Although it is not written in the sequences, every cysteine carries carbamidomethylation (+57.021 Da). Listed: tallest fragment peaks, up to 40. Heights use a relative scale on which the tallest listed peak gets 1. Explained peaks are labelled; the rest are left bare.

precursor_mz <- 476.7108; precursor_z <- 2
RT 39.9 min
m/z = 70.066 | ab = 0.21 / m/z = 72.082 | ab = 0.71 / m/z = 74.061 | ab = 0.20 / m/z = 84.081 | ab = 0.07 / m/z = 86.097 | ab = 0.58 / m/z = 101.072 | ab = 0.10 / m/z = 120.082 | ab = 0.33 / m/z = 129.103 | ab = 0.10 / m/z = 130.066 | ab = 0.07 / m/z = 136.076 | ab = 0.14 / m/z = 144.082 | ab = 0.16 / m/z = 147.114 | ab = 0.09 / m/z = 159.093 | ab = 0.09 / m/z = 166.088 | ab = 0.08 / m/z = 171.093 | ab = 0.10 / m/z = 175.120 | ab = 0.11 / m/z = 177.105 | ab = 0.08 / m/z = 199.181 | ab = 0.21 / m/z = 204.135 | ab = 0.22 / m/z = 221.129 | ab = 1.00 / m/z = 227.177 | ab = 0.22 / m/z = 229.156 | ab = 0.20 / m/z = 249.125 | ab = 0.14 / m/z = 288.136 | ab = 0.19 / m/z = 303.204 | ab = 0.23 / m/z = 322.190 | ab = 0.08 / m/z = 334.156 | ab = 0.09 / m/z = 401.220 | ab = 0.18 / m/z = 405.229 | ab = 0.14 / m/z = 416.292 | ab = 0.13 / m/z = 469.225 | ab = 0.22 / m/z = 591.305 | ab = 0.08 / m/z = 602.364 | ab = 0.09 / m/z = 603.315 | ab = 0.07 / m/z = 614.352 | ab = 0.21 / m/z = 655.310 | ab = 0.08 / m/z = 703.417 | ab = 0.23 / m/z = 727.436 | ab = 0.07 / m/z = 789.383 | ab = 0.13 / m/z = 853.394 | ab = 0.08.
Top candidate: no reliable match
Observed mass: 951.407 Da

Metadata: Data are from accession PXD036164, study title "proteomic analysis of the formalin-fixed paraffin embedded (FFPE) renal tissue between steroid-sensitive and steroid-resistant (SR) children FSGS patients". Sample: Homo sapiens. Proteolysis: trypsin. Note that the data were acquired on Q Exactive HF with HCD fragmentation.